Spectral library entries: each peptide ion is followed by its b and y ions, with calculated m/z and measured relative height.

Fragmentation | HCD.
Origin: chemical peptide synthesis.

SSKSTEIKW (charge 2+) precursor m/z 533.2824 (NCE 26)
175.071 = 9 "b2"
205.097 = 87 "y1"
303.166 = 13 "b3"
310.648 = 2 "b6^2"
333.192 = 48 "y2"
390.198 = 10 "b4"
431.237 = 16 "b8^2"
446.250 = 48 "y7^2"
489.766 = 14 "y8^2"
491.246 = 4 "b5"
575.319 = 5 "y4"
620.289 = 41 "b6"
676.366 = 14 "y5"
733.373 = 100 "b7"
763.398 = 54 "y6"
861.468 = 63 "b8"
891.493 = 11 "y7"

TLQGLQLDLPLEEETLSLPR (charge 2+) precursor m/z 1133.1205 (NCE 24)
175.119 = 1 "y1"
215.139 = 3 "b2"
272.172 = 33 "y2"
343.198 = 8 "b3"
385.256 = 13 "y3"
400.219 = 10 "b4"
472.288 = 28 "y4"
513.303 = 18 "b5"
585.372 = 5 "y5"
641.362 = 17 "b6"
686.420 = 6 "y6"
754.446 = 19 "b7"
815.462 = 5 "y7"
869.473 = 23 "b8"
876.973 = 2 "y15^2"
933.515 = 1 "y16^2"
944.505 = 9 "y8"
962.025 = 3 "y17^2"
982.557 = 32 "b9"
1026.055 = 23 "y18^2"
1073.547 = 6 "y9"
1079.609 = 1 "b10"
1186.631 = 3 "y10"
1192.694 = 2 "b11"
1283.684 = 100 "y11"
1321.736 = 2 "b12"
1396.768 = 24 "y12"
1450.779 = 1 "b13"
1511.795 = 37 "y13"
1579.821 = 1 "b14"
1624.879 = 26 "y14"
1752.938 = 17 "y15"
1793.953 = 3 "b16"
1866.022 = 1 "y16"
1880.985 = 1 "b17"
1923.043 = 5 "y17"
1994.069 = 2 "b18"

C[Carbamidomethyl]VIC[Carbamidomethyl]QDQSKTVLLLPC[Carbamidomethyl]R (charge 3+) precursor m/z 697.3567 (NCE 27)
175.119 = 9 "y1"
260.106 = 50 "b2"
373.190 = 14 "b3"
432.202 = 44 "y3"
533.221 = 3 "b4"
545.286 = 28 "y4"
560.250 = 2 "b9^2"
610.774 = 14 "b10^2"
657.882 = 2 "y11^2"
658.370 = 37 "y5"
660.308 = 7 "b11^2"
715.395 = 6 "y12^2"
716.850 = 6 "b12^2"
771.455 = 47 "y6"
776.307 = 2 "b6"
779.424 = 13 "y13^2"
829.934 = 3 "b14^2"
859.440 = 57 "y14^2"
870.523 = 11 "y7"
915.982 = 100 "y15^2"
965.516 = 4 "y16^2"
971.571 = 9 "y8"
1220.540 = 2 "b10"
1314.756 = 2 "y11"
1319.608 = 2 "b11"

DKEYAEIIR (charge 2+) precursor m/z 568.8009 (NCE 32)
175.119 = 21 "y1"
244.129 = 27 "b2"
288.203 = 7 "y2"
373.172 = 30 "b3"
401.287 = 9 "y3"
511.287 = 20 "y8^2"
530.330 = 18 "y4"
536.235 = 4 "b4"
601.367 = 37 "y5"
764.430 = 89 "y6"
893.473 = 100 "y7"

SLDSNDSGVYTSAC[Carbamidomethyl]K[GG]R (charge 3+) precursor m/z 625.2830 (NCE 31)
175.119 = 13 "y1"
201.123 = 47 "b2"
316.150 = 13 "b3"
417.257 = 6 "y2"
418.706 = 4 "y6^2"
500.237 = 15 "y7^2"
577.287 = 31 "y3"
648.325 = 28 "y4"
679.312 = 7 "y11^2"
735.357 = 83 "y5"
779.849 = 8 "y13^2"
836.404 = 86 "y6"
999.468 = 100 "y7"
1098.536 = 10 "y8"
1155.557 = 19 "y9"
1242.590 = 11 "y10"